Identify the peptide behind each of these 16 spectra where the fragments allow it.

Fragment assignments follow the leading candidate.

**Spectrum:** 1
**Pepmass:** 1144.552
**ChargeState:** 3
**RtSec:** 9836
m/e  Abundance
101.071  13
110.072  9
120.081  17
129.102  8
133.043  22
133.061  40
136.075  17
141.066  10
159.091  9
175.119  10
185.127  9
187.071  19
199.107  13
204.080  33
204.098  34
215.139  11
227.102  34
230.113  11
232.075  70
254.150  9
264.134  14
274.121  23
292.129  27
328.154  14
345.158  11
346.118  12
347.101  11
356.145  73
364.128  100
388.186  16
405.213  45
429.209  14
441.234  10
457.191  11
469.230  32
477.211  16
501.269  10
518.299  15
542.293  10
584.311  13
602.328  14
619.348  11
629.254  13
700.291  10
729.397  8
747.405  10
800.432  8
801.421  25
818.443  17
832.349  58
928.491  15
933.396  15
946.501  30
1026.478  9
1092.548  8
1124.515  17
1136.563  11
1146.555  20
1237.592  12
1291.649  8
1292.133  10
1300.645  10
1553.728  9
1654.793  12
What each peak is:
- 133.06: y1+ +N
- 204.10: y2+ +A
- 364.13: y3+ +C(cam)
- 477.21: y4+ +I
- 832.35: y7+ +PEE
- 933.40: y8+ +T
- 292.13: b2+ +QY
- 405.21: b3+ +L
- 518.30: b4+ +L
- 619.35: b5+ +T
- 747.41: b6+ +Q
- 818.44: b7+ +A
- 946.50: b8+ +Q
- 1300.65: b23++
- 187.07: y2-NH3+
- 346.12: y3-H2O+
- 347.10: y3-NH3+
- 274.12: b2-H2O+
- 388.19: b3-NH3+
- 501.27: b4-NH3+
- 729.40: b6-H2O+
- 800.43: b7-H2O+
- 801.42: b7-NH3+
- 928.49: b8-H2O+
- 1291.65: b23-H2O++
- 1292.13: b23-NH3++
- 101.07: a1+
- 264.13: a2+
- 199.11: int. TP
- 204.08: int. C(cam)A-CO
- 215.14: int. LT
- 227.10: int. PE
- 230.11: int. TQ
- 232.08: int. C(cam)A
- 345.16: int. IC(cam)A
- 356.15: int. PEE
- 429.21: int. TQAQ
- 457.19: int. TPEE
- 469.23: int. PEEI
- 110.07: imm. H
- 133.04: imm. C(cam)
- 136.08: imm. Y
- 159.09: imm. W
Best match: QYLLTQAQPGPWEYHSAVLTSQTPEEIC(cam)AN
Assignment confidence: 90%
Formula: C152H227N39O50S
Theoretical neutral mass: 3430.6140 Da
Share of listed intensity explained: 80%
Cleavages seen: 13 of 29
Protein's organism: Homo sapiens
Measured neutral mass: 3430.634 Da

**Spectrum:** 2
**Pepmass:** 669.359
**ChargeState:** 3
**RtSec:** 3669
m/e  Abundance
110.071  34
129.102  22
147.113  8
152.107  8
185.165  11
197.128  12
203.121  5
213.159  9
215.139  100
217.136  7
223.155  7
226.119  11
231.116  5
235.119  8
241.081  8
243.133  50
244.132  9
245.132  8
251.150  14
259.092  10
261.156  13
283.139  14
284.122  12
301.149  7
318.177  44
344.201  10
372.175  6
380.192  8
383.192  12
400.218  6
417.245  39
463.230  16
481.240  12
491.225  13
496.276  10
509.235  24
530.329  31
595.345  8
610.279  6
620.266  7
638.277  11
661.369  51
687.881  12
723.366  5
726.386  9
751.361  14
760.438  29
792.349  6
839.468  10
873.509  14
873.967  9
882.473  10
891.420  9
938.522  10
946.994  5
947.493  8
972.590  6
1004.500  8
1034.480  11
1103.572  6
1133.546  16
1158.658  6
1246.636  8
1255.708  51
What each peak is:
- 147.11: y1+ +K
- 261.16: y2+ +N
- 318.18: y3+ +G
- 417.25: y4+ +V
- 530.33: y5+ +L
- 661.37: y6+ +M
- 760.44: y7+ +V
- 972.59: y9+ +VL
- 1158.66: y11+ +GE
- 1255.71: y12+ +P
- 882.47: y16++
- 946.99: y17++ +E
- 243.13: b2+ +LE
- 372.18: b3+ +E
- 751.36: b6+ +ELH
- 1034.48: b9+ +PGE
- 1133.55: b10+ +V
- 1246.64: b11+ +L
- 129.10: y1-H2O+
- 244.13: y2-NH3+
- 301.15: y3-NH3+
- 400.22: y4-NH3+
- 687.88: y13-H2O++
- 215.14: a2+
- 723.37: a6+
- 185.17: int. VL-CO
- 203.12: int. VM-CO
- 213.16: int. VL
- 217.14: int. ML-CO
- 223.16: int. LH-CO
- 231.12: int. VM
- 235.12: int. HP
- 241.08: int. EE-H2O
- 245.13: int. ML
- 251.15: int. LH
- 259.09: int. EE
- 284.12: int. PGE
- 344.20: int. LVM
- 380.19: int. ELH
- 383.19: int. PGEV
- 496.28: int. PGEVL
- 509.24: int. EELH
- 595.35: int. PGEVLV
- 110.07: imm. H
- 947.49: y17++ 13C
Best match: LEEELHPGEVLVMLVGNK
Assignment confidence: 98%
Formula: C89H148N22O28S
Theoretical neutral mass: 2005.0554 Da
Share of listed intensity explained: 80%
Cleavages seen: 14 of 17
Protein's organism: Homo sapiens
Measured neutral mass: 2005.055 Da

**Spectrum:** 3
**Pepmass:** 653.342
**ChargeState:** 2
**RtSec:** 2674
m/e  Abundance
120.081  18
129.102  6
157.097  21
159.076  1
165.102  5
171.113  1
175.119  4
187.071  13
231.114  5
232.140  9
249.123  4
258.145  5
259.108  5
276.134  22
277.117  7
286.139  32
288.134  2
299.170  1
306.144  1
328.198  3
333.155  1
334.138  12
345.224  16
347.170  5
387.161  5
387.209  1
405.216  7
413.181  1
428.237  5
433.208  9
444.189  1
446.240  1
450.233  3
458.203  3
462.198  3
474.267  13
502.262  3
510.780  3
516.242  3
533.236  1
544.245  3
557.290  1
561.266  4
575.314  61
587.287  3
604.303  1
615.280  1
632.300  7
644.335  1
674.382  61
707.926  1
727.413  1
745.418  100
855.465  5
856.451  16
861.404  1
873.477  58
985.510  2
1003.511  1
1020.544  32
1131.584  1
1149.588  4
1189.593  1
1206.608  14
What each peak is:
- 175.12: y1+ +R
- 232.14: y2+ +G
- 345.22: y3+ +L
- 474.27: y4+ +E
- 575.31: y5+ +T
- 674.38: y6+ +V
- 745.42: y7+ +A
- 873.48: y8+ +Q
- 1020.54: y9+ +F
- 510.78: y9++
- 1149.59: y10+ +E
- 1206.61: y11+ +G
- 157.10: b2+ +VG
- 286.14: b3+ +E
- 433.21: b4+ +F
- 561.27: b5+ +Q
- 632.30: b6+ +A
- 328.20: y3-NH3+
- 727.41: y7-H2O+
- 855.47: y8-H2O+
- 856.45: y8-NH3+
- 428.24: y8-H2O++
- 1003.51: y9-NH3+
- 502.26: y9-NH3++
- 1189.59: y11-NH3+
- 544.25: b5-NH3+
- 615.28: b6-NH3+
- 129.10: a2+
- 258.15: a3+
- 644.34: p-H2O++
- 159.08: int. GE-CO
- 171.11: int. AV
- 187.07: int. GE
- 249.12: int. EF-CO
- 259.11: int. EF-H2O
- 276.13: int. FQ
- 277.12: int. EF
- 299.17: int. QAV
- 334.14: int. GEF
- 347.17: int. FQA
- 446.24: int. FQAV
- 462.20: int. GEFQ
- 120.08: imm. F
Best match: VGEFQAVTELGR
Assignment confidence: 99%
Formula: C57H92N16O19
Theoretical neutral mass: 1304.6725 Da
Share of listed intensity explained: 92%
Cleavages seen: 11 of 11
Protein's organism: Homo sapiens
Measured neutral mass: 1304.669 Da

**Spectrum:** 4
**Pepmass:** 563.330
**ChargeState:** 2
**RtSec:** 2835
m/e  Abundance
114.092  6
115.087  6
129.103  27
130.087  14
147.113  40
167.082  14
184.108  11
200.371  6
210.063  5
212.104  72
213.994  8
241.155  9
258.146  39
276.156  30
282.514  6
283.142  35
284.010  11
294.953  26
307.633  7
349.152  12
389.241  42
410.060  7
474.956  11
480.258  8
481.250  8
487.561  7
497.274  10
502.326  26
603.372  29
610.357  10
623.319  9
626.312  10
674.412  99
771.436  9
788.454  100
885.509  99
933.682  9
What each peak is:
- 147.11: y1+ +K
- 276.16: y2+ +E
- 389.24: y3+ +L
- 502.33: y4+ +L
- 603.37: y5+ +T
- 674.41: y6+ +A
- 788.45: y7+ +N
- 885.51: y8+ +P
- 241.16: b2+ +(ac)-VV
- 129.10: y1-H2O+
- 130.09: y1-NH3+
- 258.15: y2-H2O+
- 114.09: a1+
- 184.11: int. PN-CO
- 212.10: int. PN
- 283.14: int. PNA
- 497.27: int. PNATL
- 610.36: int. PNATLL
Best match: (ac)-VVPNATLLEK
Assignment confidence: 99%
Formula: C51H88N12O16
Theoretical neutral mass: 1124.6441 Da
Share of listed intensity explained: 80%
Cleavages seen: 8 of 9
Protein's organism: Homo sapiens
Measured neutral mass: 1124.645 Da

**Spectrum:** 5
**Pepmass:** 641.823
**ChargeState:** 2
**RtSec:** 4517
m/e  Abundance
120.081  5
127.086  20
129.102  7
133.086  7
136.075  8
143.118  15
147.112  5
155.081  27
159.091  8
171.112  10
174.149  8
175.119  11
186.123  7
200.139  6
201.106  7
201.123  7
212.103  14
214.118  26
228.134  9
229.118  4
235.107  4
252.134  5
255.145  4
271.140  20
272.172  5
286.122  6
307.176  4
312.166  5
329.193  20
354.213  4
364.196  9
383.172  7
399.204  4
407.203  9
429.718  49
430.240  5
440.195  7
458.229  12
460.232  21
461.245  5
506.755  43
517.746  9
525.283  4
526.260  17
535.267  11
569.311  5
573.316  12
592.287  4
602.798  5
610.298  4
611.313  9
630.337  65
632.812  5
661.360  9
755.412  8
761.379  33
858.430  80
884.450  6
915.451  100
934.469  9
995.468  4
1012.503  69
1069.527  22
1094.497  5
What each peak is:
- 175.12: y1+ +R
- 272.17: y2+ +P
- 329.19: y3+ +G
- 460.23: y4+ +M
- 573.32: y5+ +L
- 630.34: y6+ +G
- 761.38: y7+ +M
- 858.43: y8+ +P
- 429.72: y8++
- 915.45: y9+ +G
- 458.23: y9++
- 1012.50: y10+ +P
- 506.76: y10++
- 1069.53: y11+ +G
- 535.27: y11++
- 214.12: b2+ +(carb)-GL
- 271.14: b3+ +G
- 255.15: y2-NH3+
- 312.17: y3-NH3+
- 407.20: b5-H2O+
- 186.12: a2+
- 632.81: p-H2O++
- 127.09: int. GP-CO
- 143.12: int. LG-CO
- 155.08: int. GP
- 171.11: int. LG
- 212.10: int. GPG
- 252.13: int. PGP
- 286.12: int. GPM
- 383.17: int. PGPM
- 399.20: int. PMGL
- 440.20: int. PGPMG
Best match: (carb)-GLGPGPMGLMGPR
Assignment confidence: 99%
Formula: C54H91N17O15S2
Theoretical neutral mass: 1281.6322 Da
Share of listed intensity explained: 78%
Cleavages seen: 11 of 12
Protein's organism: Homo sapiens
Measured neutral mass: 1281.631 Da

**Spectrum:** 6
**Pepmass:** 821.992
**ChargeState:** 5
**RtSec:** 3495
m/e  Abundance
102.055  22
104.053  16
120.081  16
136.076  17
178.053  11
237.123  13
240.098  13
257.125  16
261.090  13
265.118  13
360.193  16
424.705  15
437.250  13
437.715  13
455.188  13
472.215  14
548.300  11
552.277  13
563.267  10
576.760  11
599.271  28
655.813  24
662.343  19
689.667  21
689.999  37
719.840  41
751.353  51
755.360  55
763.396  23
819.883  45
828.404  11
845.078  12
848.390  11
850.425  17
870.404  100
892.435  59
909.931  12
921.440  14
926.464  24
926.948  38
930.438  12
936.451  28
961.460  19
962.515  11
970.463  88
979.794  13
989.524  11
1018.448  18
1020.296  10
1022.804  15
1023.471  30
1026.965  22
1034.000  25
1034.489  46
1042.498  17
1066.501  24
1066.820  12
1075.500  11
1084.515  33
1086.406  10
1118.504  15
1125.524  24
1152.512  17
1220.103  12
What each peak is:
- 437.25: y3+ +VYR
- 552.28: y4+ +D
- 599.27: y10++
- 655.81: y11++ +I
- 719.84: y12++ +Q
- 755.36: y13++ +A
- 819.88: y14++ +E
- 870.40: y15++ +T
- 926.95: y16++ +L
- 970.46: y17++ +S
- 1084.52: y19++ +DL
- 961.46: b16-NH3++
- 102.06: imm. E
- 104.05: imm. M
- 120.08: imm. F
- 136.08: imm. Y
Best match: LSQKRFLM(ox)NTEMEEGKDLSLTEAQIGREGMDDVYR
Assignment confidence: 50%
Runners-up: LSQKRFLMNTEM(ox)EEGKDLSLTEAQIGREGMDDVYR - 40%
These differ only in where the modification sits.
Protein's organism: Homo sapiens
Measured neutral mass: 4104.924 Da

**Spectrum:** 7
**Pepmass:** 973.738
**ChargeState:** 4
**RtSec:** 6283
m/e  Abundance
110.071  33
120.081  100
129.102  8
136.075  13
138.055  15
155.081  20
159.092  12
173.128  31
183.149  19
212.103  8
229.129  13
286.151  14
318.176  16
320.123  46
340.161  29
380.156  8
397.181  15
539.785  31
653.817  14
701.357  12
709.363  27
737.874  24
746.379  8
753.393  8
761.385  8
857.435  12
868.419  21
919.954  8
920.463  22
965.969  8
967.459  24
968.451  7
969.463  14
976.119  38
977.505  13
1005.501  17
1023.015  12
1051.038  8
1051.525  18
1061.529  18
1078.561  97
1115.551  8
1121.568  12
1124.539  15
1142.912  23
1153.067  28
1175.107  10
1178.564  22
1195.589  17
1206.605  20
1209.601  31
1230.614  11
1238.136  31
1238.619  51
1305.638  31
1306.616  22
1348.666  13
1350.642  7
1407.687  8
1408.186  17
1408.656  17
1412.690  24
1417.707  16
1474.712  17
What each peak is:
- 318.18: y3+ +NKG
- 753.39: y7+
- 868.42: y8+ +D
- 1078.56: y10+ +PI
- 539.79: y10++
- 1206.61: y11+ +Q
- 1417.71: y14+ +PGG
- 709.36: y14++
- 1474.71: y15+ +G
- 737.87: y15++
- 320.12: b3+ +GDF
- 1412.69: b12+
- 965.97: b18++
- 1051.04: b20++ +IG
- 1124.54: b21++ +M(ox)
- 1153.07: b22++ +G
- 1209.60: b23++ +L
- 1238.14: b24++ +G
- 1407.69: b28++
- 1061.53: y10-NH3+
- 746.38: b13-H2O++
- 1115.55: b21-H2O++
- 1306.62: b26-NH3++
- 155.08: int. GP
- 212.10: int. GPG
- 286.15: int. ER
- 340.16: int. PGGQ
- 110.07: imm. H
- 120.08: imm. F
- 1408.19: b28++ 13C
Best match: GDFFPPERPQQLPHGLGGIGM(ox)GLGPGGQPIDANHLNKG
Assignment confidence: 90%
Formula: C172H263N51O51S
Theoretical neutral mass: 3890.9275 Da
Share of listed intensity explained: 57%
Cleavages seen: 13 of 37
Protein's organism: Homo sapiens
Measured neutral mass: 3890.923 Da

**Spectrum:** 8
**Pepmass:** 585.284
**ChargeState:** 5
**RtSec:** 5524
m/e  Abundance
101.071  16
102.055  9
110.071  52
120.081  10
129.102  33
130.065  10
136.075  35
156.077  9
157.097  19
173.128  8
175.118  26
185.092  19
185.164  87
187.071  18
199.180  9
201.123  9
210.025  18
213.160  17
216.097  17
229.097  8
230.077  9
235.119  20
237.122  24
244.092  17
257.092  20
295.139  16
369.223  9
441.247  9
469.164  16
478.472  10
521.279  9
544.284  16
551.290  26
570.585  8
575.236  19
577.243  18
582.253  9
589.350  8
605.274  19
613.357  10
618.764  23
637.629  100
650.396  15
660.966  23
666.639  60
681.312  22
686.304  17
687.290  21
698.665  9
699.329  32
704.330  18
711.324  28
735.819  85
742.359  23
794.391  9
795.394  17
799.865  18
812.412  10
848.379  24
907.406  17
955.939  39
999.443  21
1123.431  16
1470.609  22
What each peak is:
- 175.12: y1+ +R
- 551.29: y5+
- 711.32: y6+ +C(cam)
- 848.38: y7+ +H
- 1123.43: y9+ +C(cam)D
- 618.76: y10++ +I
- 687.29: y11++ +H
- 1470.61: y12+ +P
- 735.82: y12++
- 799.87: y13++ +K
- 907.41: y15++ +SQ
- 605.27: y15+++
- 955.94: y16++ +P
- 637.63: y16+++
- 999.44: y17++ +S
- 666.64: y17+++
- 704.33: y18+++ +L
- 213.16: b2+ +LV
- 699.33: b8+
- 812.41: b9+ +I
- 681.31: b8-H2O+
- 794.39: b9-H2O+
- 185.16: a2+
- 129.10: int. VG-CO
- 157.10: int. VG
- 173.13: int. LS-CO
- 185.09: int. SP
- 187.07: int. GE
- 201.12: int. LS
- 216.10: int. SQ
- 230.08: int. GDG
- 235.12: int. PH
- 244.09: int. GEG
- 441.25: int. PSQK
- 101.07: imm. Q
- 102.06: imm. E
- 110.07: imm. H
- 120.08: imm. F
Best match: LVGDGEGAILSPSQKPHIC(cam)DHC(cam)SAAFR
Assignment confidence: 99%
Formula: C124H196N38O40S2
Theoretical neutral mass: 2921.3912 Da
Share of listed intensity explained: 72%
Cleavages seen: 15 of 26
Protein's organism: Homo sapiens
Measured neutral mass: 2921.384 Da

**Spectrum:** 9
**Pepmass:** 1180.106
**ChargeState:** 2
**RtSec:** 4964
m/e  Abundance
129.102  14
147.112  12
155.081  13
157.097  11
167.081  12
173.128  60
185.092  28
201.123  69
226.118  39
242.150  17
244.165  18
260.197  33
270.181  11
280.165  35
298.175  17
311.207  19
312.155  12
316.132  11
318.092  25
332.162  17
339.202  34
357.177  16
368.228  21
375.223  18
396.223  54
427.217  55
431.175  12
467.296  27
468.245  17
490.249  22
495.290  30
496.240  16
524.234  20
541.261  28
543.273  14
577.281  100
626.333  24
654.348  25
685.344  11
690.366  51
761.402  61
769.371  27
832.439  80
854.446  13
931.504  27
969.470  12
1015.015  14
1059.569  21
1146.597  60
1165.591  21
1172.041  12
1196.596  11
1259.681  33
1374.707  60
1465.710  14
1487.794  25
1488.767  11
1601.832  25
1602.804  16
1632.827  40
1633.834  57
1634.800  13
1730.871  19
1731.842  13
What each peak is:
- 147.11: y1+ +K
- 260.20: y2+ +L
- 375.22: y3+ +D
- 490.25: y4+ +N(deam)
- 577.28: y5+ +S
- 690.37: y6+ +I
- 761.40: y7+ +A
- 832.44: y8+ +A
- 931.50: y9+ +V
- 1059.57: y10+ +Q
- 1146.60: y11+ +S
- 1259.68: y12+ +L
- 1374.71: y13+ +D
- 1487.79: y14+ +L
- 1601.83: y15+ +N
- 1730.87: y16+ +E
- 201.12: b2+ +SL
- 332.16: b3+ +M
- 129.10: y1-H2O+
- 173.13: a2+
- 157.10: int. PS-CO
- 167.08: int. PS-H2O
- 185.09: int. PS
- 242.15: int. VAA
- 280.17: int. PSL-H2O
- 298.18: int. PSL
- 316.13: int. MPS
- 318.09: int. SN(deam)D
- 357.18: int. LEN
- 427.22: int. PSLE
- 431.18: int. ISN(deam)D
- 541.26: int. PSLEN
- 654.35: int. PSLENL
Best match: SLMPSLENLDLSQVAAISN(deam)DLK
Assignment confidence: 99%
Formula: C101H171N25O37S
Theoretical neutral mass: 2358.1988 Da
Share of listed intensity explained: 63%
Cleavages seen: 18 of 21
Protein's organism: Homo sapiens
Measured neutral mass: 2358.197 Da

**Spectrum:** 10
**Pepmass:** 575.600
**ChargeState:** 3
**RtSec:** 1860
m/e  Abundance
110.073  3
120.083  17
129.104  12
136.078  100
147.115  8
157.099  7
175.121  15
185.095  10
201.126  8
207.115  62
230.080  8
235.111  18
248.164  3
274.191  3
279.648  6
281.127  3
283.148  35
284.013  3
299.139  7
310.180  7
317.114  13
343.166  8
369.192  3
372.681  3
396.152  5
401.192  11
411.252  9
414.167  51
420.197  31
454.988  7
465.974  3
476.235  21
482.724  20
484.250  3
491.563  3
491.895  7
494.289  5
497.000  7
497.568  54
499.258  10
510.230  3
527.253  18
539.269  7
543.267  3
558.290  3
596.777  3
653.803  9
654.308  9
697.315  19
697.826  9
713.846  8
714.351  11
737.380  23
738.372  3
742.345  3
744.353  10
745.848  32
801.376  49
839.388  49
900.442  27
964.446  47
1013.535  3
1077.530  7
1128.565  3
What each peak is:
- 175.12: y1+ +R
- 274.19: y2+ +V
- 411.25: y3+ +H
- 558.29: y4+ +M(ox)
- 279.65: y4++
- 744.35: y6+ +GE
- 372.68: y6++
- 801.38: y7+ +G
- 401.19: y7++
- 964.45: y8+ +Y
- 482.72: y8++
- 1077.53: y9+ +I
- 539.27: y9++
- 596.78: y10++ +D
- 653.80: y11++ +N
- 697.32: y12++ +S
- 745.85: y13++ +P
- 497.57: y13+++
- 235.11: b2+ +YA
- 494.29: y4-CH4SO+
- 737.38: y7-CH4SO+
- 369.19: y7-CH4SO++
- 900.44: y8-CH4SO+
- 1013.54: y9-CH4SO+
- 1128.57: y10-CH4SO+
- 713.85: y13-CH4SO++
- 207.12: a2+
- 157.10: int. PS-CO
- 185.10: int. PS
- 230.08: int. ND
- 281.13: int. PSN-H2O
- 299.14: int. PSN
- 317.11: int. SND
- 343.17: int. NDI
- 414.17: int. PSND
- 527.25: int. PSNDI
- 110.07: imm. H
- 136.08: imm. Y
- 654.31: y11++ 13C
- 714.35: y13-CH4SO++ 13C
Best match: YAPSNDIYGGEM(ox)HVR
Assignment confidence: 99%
Formula: C74H109N21O25S
Theoretical neutral mass: 1723.7624 Da
Share of listed intensity explained: 73%
Cleavages seen: 12 of 14
Protein's organism: Homo sapiens
Measured neutral mass: 1723.778 Da

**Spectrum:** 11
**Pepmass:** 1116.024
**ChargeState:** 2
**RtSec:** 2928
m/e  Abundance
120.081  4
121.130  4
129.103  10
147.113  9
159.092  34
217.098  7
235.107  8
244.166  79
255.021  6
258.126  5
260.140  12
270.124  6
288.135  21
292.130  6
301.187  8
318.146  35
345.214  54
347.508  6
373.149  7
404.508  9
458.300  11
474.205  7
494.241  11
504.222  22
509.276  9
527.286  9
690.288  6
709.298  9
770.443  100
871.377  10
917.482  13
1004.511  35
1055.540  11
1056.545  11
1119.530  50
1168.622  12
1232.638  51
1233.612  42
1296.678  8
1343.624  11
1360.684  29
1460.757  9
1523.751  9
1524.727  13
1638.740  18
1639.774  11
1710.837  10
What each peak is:
- 147.11: y1+ +K
- 244.17: y2+ +P
- 345.21: y3+ +T
- 458.30: y4+ +L
- 770.44: y7+ +PSQ
- 917.48: y8+ +M(ox)
- 1004.51: y9+ +S
- 1119.53: y10+ +D
- 1232.64: y11+ +L
- 1360.68: y12+ +Q
- 1523.75: y13+ +Y
- 235.11: b2+ +FS
- 871.38: b7+
- 129.10: y1-H2O+
- 494.24: y9-NH3++
- 1055.54: y10-CH4SO+
- 1168.62: y11-CH4SO+
- 1296.68: y12-CH4SO+
- 217.10: b2-H2O+
- 318.15: b3-H2O+
- 504.22: b4-H2O+
- 690.29: b6-H2O+
- 258.13: int. WA
- 260.14: int. TW-CO
- 270.12: int. TW-H2O
- 288.14: int. TW
- 292.13: int. YQ
- 373.15: int. WAD
- 527.29: int. PSQLT
- 120.08: imm. F
- 159.09: imm. W
- 1056.55: y10-CH4SO+ 13C
Best match: FSTWADYQLDSM(ox)PSQLTPK
Assignment confidence: 99%
Formula: C100H147N23O33S
Theoretical neutral mass: 2230.0252 Da
Share of listed intensity explained: 80%
Cleavages seen: 12 of 18
Protein's organism: Homo sapiens
Measured neutral mass: 2230.033 Da

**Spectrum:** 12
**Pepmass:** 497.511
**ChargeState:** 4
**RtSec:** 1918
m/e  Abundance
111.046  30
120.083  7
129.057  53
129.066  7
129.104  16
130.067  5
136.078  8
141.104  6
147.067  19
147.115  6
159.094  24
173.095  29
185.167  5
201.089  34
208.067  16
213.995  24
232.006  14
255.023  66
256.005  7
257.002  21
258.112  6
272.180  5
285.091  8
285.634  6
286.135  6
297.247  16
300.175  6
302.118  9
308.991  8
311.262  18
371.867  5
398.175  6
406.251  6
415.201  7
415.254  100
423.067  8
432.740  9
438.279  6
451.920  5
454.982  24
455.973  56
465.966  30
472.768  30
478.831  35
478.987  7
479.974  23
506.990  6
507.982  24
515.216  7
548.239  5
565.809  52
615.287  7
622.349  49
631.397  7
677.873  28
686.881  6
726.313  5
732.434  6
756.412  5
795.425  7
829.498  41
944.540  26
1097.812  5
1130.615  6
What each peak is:
- 631.40: y5+
- 829.50: y7+ +PT
- 415.25: y7++
- 944.54: y8+ +D
- 472.77: y8++
- 1130.62: y9+ +W
- 565.81: y9++
- 622.35: y10++ +L
- 201.09: b2+ +AE
- 515.22: b5+ +EQG
- 406.25: y7-H2O++
- 677.87: y11-NH3++
- 756.41: y13-H2O++
- 726.31: b7-H2O+
- 173.10: a2+
- 159.09: imm. W
Best match: AEEQGTQLWDPTKN(deam)KKL
Assignment confidence: 90%
Formula: C87H139N23O30
Theoretical neutral mass: 1986.0058 Da
Share of listed intensity explained: 40%
Cleavages seen: 7 of 16
Protein's organism: Homo sapiens
Measured neutral mass: 1986.015 Da

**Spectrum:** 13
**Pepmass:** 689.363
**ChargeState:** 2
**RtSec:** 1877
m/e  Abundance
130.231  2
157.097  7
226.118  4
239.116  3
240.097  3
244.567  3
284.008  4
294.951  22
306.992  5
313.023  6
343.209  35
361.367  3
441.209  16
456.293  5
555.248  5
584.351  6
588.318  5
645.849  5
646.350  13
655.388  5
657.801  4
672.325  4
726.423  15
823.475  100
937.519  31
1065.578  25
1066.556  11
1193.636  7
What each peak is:
- 343.21: y3+ +PAR
- 456.29: y4+ +I
- 584.35: y5+ +Q
- 655.39: y6+ +A
- 726.42: y7+ +A
- 823.48: y8+ +P
- 937.52: y9+ +N
- 1065.58: y10+ +Q
- 1193.64: y11+ +Q
- 645.85: y12++ +P
- 441.21: b4+
- 555.25: b5+ +N
- 157.10: a2+
- 226.12: int. PQ
Best match: SPQQNPAAQIPAR
Assignment confidence: 99%
Formula: C58H96N20O19
Theoretical neutral mass: 1376.7161 Da
Share of listed intensity explained: 75%
Cleavages seen: 10 of 12
Protein's organism: Homo sapiens
Measured neutral mass: 1376.711 Da

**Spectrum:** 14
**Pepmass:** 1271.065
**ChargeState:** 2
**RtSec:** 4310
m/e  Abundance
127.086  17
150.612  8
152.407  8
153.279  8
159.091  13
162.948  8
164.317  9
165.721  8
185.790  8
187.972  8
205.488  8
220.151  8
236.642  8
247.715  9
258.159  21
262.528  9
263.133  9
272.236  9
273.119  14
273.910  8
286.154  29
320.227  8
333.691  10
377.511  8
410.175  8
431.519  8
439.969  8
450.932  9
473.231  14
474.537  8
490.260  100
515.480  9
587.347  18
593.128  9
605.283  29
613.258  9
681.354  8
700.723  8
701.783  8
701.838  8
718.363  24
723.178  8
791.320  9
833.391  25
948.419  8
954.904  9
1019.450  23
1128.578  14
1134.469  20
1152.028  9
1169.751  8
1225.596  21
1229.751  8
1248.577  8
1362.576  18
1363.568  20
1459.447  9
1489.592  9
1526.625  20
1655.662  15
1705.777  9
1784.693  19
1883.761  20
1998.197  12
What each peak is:
- 490.26: y4+
- 605.28: y5+ +N(deam)
- 718.36: y6+ +I
- 833.39: y7+ +D
- 948.42: y8+ +D
- 1019.45: y9+ +A
- 1134.47: y10+ +D
- 1362.58: y12+ +DL
- 286.15: b2+ +VW
- 473.23: y4-NH3+
- 258.16: a2+
- 273.12: int. SGQ
- 159.09: imm. W
- 1363.57: y12+ 13C
Best match: VWTSGQVEEYDLDADDIN(deam)SRVE
Assignment confidence: 90%
Formula: C108H161N27O44
Theoretical neutral mass: 2540.1191 Da
Share of listed intensity explained: 42%
Cleavages seen: 9 of 21
Protein's organism: Homo sapiens
Measured neutral mass: 2540.115 Da

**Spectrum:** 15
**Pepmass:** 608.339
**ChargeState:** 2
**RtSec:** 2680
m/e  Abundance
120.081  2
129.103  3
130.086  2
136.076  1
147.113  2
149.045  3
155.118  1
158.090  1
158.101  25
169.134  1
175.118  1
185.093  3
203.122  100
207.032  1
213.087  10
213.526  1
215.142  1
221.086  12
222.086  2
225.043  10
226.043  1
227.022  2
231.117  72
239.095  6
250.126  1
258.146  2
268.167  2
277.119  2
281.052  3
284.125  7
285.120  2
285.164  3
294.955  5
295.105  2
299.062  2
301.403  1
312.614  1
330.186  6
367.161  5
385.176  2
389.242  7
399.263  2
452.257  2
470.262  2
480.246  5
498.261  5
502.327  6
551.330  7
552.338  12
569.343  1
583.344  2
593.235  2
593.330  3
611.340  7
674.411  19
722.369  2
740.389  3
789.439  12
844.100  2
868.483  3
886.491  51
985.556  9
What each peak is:
- 147.11: y1+ +K
- 389.24: y3+ +LE
- 502.33: y4+ +L
- 674.41: y6+ +AT
- 789.44: y7+ +N(deam)
- 886.49: y8+ +P
- 985.56: y9+ +V
- 231.12: b2+ +MV
- 330.19: b3+ +V
- 129.10: y1-H2O+
- 130.09: y1-NH3+
- 258.15: y2-H2O+
- 868.48: y8-H2O+
- 203.12: a2+
- 185.09: int. PN(deam)-CO
- 213.09: int. PN(deam)
- 215.14: int. TL
- 284.13: int. PN(deam)A
- 385.18: int. PN(deam)AT
- 399.26: int. ATLL
- 498.26: int. PN(deam)ATL
- 611.34: int. PN(deam)ATLL
Best match: MVVPN(deam)ATLLEK
Assignment confidence: 99%
Formula: C54H94N12O17S
Theoretical neutral mass: 1214.6581 Da
Share of listed intensity explained: 70%
Cleavages seen: 7 of 10
Protein's organism: Homo sapiens
Measured neutral mass: 1214.663 Da

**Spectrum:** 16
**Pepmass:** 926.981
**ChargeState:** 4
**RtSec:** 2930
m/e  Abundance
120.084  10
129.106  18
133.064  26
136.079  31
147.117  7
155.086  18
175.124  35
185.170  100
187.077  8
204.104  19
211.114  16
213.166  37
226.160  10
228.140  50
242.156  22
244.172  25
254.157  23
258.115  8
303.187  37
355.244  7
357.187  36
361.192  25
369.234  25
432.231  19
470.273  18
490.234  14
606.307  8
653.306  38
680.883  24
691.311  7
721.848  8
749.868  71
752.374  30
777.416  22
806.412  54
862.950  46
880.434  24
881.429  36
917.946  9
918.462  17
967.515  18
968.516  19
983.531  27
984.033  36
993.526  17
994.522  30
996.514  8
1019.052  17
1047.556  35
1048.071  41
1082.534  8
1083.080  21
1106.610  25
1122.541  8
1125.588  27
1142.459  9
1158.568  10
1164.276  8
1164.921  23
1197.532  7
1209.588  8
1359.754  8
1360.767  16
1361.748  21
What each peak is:
- 862.95: y14++
- 917.95: y15-H2O++
- 918.46: y15-NH3++
Best match: (ac)-PFAKIRRVQELC(cam)AGALQLLGYRPVYSEDEQR
Assignment confidence: 60%
Measured neutral mass: 3703.895 Da

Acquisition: Species of origin: Homo sapiens. The data were collected using HCD fragmentation.